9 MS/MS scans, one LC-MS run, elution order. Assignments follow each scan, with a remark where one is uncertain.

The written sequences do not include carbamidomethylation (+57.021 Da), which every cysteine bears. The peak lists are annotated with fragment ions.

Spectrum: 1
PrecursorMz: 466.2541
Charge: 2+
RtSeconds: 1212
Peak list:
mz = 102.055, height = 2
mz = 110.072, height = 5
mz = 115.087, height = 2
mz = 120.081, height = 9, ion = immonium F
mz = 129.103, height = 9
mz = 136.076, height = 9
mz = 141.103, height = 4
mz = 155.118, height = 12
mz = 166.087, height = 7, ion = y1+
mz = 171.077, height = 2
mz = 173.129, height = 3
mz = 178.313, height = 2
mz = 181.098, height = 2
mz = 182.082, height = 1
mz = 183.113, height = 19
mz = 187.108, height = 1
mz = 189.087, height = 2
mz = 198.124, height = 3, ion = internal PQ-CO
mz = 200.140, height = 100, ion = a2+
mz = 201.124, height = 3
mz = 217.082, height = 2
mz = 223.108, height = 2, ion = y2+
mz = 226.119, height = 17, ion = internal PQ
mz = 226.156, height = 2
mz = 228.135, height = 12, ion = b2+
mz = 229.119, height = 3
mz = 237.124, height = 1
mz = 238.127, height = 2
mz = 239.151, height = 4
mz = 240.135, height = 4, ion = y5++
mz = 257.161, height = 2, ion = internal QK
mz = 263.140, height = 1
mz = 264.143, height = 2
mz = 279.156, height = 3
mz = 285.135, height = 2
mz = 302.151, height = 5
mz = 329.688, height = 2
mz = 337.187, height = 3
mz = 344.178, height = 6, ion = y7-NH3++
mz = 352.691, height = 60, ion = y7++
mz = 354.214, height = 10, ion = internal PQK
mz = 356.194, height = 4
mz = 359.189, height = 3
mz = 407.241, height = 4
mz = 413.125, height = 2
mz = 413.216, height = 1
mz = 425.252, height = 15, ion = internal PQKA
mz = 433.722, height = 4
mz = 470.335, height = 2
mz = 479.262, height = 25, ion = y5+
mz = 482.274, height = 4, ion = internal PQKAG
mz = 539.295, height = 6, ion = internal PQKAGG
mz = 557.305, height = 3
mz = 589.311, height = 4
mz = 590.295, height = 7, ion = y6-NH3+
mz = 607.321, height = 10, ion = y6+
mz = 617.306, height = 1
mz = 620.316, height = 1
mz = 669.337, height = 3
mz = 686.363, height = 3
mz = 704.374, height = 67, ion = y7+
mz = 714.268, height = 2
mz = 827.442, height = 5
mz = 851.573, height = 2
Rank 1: NLPQKAGGF
Estimated confidence: 0.99
Calculated mass: 930.4923 Da; Mass error: +1.4 ppm; Explained intensity: 70%; Cleavages seen: 5 of 8; Peptide ends: one end was not made by the enzyme

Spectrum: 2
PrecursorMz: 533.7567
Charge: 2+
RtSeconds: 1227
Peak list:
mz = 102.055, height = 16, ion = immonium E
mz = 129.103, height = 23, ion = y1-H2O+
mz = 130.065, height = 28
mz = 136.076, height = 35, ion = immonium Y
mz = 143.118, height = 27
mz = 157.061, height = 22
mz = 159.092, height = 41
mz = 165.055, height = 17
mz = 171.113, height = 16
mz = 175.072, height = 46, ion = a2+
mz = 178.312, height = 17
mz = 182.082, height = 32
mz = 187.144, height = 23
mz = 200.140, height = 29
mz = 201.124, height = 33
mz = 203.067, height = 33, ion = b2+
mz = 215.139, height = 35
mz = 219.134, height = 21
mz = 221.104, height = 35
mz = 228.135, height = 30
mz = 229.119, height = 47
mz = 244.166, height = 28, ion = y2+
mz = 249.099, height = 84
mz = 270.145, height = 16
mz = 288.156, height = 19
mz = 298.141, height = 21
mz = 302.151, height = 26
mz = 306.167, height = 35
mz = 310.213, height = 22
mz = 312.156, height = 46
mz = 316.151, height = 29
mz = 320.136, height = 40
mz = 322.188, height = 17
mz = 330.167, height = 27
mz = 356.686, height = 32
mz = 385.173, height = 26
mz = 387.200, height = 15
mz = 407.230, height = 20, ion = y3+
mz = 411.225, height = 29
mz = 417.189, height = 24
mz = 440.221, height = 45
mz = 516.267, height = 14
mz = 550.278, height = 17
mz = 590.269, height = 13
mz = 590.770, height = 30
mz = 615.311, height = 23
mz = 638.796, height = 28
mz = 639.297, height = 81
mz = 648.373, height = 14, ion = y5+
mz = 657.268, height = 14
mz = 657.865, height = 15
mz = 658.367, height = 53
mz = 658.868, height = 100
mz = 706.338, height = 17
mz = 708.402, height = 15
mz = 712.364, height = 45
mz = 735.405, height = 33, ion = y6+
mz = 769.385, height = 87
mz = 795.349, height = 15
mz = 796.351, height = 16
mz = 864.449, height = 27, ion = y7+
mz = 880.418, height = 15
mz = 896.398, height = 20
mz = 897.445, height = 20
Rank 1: SDESLQYPK
Estimated confidence: 0.85
Calculated mass: 1065.4979 Da; Mass error: +0.9 ppm; Explained intensity: 14%; Cleavages seen: 5 of 8; Peptide ends: one end was not made by the enzyme

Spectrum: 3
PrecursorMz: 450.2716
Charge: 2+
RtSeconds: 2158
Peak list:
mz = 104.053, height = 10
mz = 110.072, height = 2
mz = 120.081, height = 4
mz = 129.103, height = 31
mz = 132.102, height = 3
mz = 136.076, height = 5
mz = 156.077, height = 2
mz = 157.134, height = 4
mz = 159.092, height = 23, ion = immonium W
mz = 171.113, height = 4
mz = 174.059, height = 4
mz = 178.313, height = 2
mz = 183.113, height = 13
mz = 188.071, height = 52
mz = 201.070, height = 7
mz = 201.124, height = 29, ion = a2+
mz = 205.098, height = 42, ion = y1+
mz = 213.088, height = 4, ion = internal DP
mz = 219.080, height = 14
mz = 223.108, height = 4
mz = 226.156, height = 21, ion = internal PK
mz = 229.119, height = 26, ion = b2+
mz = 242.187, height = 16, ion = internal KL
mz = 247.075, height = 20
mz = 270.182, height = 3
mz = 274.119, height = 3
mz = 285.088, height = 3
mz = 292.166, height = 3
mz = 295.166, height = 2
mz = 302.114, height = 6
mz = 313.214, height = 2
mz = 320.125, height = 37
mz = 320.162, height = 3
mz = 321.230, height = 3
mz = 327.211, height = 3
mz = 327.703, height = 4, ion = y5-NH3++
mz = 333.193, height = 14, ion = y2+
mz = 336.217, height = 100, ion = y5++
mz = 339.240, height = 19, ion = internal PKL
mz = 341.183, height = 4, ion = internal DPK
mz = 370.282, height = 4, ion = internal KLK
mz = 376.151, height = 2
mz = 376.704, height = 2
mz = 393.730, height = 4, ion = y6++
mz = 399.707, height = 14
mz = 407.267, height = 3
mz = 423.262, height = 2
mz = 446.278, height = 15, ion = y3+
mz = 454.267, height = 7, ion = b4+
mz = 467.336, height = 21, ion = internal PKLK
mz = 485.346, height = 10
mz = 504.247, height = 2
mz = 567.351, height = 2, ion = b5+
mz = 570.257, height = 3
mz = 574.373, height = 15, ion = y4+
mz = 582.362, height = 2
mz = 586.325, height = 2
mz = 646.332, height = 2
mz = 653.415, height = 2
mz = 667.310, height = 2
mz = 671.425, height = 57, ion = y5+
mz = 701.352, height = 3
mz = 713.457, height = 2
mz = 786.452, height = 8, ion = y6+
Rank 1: IDPKLKW
Estimated confidence: 0.99
Calculated mass: 898.5276 Da; Mass error: +1.1 ppm; Explained intensity: 59%; Cleavages seen: 6 of 6; Peptide ends: one end was not made by the enzyme

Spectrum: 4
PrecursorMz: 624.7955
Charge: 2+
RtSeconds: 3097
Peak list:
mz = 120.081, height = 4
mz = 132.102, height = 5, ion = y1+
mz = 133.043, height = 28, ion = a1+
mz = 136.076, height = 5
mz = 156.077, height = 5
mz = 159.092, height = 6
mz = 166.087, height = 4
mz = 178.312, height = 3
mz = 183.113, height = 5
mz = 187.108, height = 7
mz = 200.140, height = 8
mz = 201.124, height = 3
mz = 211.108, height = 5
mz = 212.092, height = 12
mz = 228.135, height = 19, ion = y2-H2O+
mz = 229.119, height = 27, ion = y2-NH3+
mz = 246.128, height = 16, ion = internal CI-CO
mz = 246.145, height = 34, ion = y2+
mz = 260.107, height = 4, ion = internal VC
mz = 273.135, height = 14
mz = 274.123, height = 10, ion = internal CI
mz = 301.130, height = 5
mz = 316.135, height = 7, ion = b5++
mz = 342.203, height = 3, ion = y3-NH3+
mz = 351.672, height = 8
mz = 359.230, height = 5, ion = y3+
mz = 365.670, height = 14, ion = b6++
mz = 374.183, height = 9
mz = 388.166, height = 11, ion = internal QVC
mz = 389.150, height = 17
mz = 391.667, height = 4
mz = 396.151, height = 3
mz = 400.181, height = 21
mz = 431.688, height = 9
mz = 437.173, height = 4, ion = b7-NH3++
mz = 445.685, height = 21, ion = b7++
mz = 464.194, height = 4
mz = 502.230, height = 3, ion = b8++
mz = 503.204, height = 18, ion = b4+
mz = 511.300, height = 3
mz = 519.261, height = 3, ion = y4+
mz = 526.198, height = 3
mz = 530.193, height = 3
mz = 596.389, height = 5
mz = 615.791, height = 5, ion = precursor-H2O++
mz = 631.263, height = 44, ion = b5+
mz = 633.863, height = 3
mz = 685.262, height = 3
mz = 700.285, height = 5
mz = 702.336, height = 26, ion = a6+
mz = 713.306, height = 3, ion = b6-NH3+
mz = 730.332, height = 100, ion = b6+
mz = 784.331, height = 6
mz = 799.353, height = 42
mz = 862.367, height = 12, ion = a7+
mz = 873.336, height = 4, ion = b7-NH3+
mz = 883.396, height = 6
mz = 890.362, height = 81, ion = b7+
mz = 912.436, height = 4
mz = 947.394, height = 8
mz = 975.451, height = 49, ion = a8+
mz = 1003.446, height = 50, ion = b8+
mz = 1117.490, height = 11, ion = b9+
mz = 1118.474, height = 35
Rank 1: CRADQVCINL
Estimated confidence: 0.99
Calculated mass: 1247.5751 Da; Mass error: +1.1 ppm; Explained intensity: 68%; Cleavages seen: 6 of 9; Peptide ends: one end was not made by the enzyme

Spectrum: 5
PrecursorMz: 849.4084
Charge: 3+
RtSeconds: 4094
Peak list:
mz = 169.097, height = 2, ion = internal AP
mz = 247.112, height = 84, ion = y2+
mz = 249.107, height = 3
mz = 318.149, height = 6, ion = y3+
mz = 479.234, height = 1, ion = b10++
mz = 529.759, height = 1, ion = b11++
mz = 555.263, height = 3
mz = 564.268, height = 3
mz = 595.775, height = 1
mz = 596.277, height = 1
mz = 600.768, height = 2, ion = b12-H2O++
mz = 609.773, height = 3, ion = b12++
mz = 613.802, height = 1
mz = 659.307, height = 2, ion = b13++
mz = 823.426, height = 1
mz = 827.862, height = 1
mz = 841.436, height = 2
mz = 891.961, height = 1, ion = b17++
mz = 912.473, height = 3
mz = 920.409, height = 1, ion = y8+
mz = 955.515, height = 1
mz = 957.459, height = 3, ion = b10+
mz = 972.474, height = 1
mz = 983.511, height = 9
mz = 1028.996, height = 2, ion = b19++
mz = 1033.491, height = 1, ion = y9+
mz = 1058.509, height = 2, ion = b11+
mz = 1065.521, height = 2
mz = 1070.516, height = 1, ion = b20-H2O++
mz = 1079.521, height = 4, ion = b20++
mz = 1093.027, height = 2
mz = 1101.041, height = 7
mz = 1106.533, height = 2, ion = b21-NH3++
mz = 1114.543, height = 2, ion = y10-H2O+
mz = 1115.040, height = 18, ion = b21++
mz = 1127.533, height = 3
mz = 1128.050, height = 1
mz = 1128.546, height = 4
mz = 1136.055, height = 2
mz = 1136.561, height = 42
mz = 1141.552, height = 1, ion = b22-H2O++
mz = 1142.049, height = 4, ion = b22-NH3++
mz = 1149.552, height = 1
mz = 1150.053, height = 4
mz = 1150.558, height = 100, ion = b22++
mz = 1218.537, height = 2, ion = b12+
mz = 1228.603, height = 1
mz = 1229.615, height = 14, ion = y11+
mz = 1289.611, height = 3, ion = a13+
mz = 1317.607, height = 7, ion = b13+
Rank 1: VGQGGARMAETCVPVLRCNTAAPM
Estimated confidence: 0.90
Calculated mass: 2545.2022 Da; Mass error: +0.5 ppm; Explained intensity: 73%; Cleavages seen: 11 of 23; Peptide ends: one end was not made by the enzyme

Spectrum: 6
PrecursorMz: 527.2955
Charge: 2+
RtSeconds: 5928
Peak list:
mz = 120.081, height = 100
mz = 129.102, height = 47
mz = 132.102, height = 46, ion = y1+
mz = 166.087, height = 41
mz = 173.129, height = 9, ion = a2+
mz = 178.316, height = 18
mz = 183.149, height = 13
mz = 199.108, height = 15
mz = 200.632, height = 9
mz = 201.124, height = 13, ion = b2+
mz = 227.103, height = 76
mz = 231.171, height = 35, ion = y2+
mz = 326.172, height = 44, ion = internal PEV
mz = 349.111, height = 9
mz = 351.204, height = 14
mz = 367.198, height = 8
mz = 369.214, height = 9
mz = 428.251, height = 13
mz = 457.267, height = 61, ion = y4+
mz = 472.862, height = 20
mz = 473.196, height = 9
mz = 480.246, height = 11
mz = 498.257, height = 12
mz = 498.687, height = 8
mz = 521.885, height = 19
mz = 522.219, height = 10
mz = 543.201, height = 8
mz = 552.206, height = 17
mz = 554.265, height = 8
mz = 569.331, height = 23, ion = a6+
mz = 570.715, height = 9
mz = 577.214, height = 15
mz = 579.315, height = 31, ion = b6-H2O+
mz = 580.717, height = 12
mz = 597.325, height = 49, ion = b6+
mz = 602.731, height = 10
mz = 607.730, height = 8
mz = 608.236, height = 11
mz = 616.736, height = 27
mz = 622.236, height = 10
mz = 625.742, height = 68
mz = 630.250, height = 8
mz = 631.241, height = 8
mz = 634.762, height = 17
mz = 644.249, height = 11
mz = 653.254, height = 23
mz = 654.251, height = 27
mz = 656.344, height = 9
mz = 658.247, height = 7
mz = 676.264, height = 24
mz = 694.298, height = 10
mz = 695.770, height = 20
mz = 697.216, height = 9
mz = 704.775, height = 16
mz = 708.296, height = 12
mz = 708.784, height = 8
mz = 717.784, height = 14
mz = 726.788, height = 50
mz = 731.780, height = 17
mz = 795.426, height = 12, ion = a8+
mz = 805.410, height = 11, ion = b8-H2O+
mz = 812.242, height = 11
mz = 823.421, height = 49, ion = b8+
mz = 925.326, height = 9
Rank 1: VTEGPIPEVL
Estimated confidence: 0.80

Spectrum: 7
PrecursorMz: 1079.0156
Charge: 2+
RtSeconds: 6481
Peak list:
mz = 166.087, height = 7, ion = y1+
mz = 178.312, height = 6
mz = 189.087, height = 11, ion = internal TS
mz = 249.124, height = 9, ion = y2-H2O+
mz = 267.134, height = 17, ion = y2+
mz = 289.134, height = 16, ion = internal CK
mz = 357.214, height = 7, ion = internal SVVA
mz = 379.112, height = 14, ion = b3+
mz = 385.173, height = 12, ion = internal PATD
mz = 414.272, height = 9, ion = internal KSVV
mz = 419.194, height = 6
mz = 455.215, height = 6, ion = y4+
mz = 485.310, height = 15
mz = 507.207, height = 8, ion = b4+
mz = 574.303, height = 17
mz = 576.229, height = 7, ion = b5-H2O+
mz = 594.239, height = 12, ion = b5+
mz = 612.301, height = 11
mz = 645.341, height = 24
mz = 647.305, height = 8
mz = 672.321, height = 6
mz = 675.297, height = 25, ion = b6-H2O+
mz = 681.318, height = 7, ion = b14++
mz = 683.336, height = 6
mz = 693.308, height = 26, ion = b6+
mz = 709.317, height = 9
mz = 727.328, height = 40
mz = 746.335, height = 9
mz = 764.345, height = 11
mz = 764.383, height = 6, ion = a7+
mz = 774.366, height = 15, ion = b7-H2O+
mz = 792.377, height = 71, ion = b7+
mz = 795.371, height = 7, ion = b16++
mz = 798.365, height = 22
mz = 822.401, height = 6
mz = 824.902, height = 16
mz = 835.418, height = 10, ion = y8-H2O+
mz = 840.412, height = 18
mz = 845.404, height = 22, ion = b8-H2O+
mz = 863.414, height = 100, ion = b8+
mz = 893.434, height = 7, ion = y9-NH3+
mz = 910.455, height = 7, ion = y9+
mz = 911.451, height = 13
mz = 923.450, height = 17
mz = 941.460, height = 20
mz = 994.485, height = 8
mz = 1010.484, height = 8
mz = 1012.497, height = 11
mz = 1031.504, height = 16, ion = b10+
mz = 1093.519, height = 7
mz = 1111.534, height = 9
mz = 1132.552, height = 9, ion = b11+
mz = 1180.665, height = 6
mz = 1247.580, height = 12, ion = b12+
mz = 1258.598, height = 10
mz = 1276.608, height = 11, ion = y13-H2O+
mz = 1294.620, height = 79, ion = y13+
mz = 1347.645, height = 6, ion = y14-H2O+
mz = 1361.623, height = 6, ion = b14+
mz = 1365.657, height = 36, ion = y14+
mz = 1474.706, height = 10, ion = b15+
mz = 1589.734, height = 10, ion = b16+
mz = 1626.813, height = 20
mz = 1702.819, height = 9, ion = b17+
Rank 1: SMCKSVVAPATDGGLN(+0.98)LTSTF
Estimated confidence: 0.99
Calculated mass: 2156.0130 Da; Mass error: +1.7 ppm; Explained intensity: 64%; Cleavages seen: 15 of 20

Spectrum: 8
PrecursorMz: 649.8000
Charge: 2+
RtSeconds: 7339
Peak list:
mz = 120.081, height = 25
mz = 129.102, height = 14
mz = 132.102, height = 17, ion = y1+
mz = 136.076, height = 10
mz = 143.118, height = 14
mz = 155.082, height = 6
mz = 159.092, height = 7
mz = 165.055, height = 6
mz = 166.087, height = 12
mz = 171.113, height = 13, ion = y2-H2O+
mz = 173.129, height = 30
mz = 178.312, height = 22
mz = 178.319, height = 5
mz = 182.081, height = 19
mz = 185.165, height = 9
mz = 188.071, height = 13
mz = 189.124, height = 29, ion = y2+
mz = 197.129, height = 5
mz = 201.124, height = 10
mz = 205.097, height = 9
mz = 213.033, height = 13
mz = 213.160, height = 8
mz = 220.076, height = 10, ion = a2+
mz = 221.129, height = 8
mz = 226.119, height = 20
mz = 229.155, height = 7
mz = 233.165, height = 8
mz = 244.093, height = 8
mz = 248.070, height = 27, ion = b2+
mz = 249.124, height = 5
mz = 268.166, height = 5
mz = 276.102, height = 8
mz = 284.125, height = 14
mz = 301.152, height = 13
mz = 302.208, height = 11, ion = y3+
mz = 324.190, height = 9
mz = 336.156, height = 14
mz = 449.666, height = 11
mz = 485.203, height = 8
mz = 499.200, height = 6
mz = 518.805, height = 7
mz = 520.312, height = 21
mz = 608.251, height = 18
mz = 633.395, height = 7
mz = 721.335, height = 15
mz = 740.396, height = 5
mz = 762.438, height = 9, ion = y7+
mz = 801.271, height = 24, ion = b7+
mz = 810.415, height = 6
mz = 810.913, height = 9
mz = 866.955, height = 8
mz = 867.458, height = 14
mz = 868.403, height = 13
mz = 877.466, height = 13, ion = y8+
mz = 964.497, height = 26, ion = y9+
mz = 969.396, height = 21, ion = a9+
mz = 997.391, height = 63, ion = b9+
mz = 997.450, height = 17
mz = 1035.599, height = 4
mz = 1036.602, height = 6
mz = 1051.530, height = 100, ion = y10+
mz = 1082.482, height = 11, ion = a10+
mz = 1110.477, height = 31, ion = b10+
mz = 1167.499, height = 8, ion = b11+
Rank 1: SCSSDELPVLGL, carrying a sodium ion in place of a proton (+21.982 Da) at an undetermined site
Estimated confidence: 0.90

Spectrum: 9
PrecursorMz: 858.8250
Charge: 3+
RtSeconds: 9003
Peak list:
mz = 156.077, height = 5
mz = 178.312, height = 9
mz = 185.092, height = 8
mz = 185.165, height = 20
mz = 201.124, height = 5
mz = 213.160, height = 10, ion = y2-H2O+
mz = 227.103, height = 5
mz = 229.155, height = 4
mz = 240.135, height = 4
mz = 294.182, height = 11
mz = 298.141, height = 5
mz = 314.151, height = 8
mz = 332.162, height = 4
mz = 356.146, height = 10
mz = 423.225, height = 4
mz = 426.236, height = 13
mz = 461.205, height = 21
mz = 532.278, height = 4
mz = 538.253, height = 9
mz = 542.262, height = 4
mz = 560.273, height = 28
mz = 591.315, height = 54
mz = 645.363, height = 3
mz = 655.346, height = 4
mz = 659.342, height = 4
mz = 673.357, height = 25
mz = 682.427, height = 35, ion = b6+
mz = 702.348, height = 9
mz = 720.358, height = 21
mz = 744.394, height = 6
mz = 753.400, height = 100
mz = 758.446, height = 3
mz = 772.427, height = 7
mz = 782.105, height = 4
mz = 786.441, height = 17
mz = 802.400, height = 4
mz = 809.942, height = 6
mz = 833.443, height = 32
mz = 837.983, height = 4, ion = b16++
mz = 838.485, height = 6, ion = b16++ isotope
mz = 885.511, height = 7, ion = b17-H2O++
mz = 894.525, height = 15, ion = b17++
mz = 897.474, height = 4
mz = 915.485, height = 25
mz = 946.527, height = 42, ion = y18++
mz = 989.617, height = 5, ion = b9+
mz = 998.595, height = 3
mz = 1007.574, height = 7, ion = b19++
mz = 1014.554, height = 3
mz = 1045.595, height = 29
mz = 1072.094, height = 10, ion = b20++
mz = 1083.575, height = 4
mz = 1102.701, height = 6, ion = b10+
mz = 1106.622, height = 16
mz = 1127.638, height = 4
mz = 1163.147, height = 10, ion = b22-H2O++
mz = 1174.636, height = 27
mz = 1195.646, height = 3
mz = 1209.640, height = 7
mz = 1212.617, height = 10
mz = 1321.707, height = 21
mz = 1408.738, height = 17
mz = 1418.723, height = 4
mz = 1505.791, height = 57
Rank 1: DVRVLVPPIIKGANSDLPEEVTVL at M+1
Estimated confidence: 0.90
Calculated mass: 2572.4476 Da; Explained intensity: 18%; Cleavages seen: 7 of 23

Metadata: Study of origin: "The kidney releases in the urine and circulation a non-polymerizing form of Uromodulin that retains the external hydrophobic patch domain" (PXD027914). The sample analysed here came from Homo sapiens. Conditions of this sample: method: Orbitrap Fusion Lumos, chymotrypsin digest, EThcD. Proteins were subjected to digestion with chymotrypsin. Fragmentation type: HCD.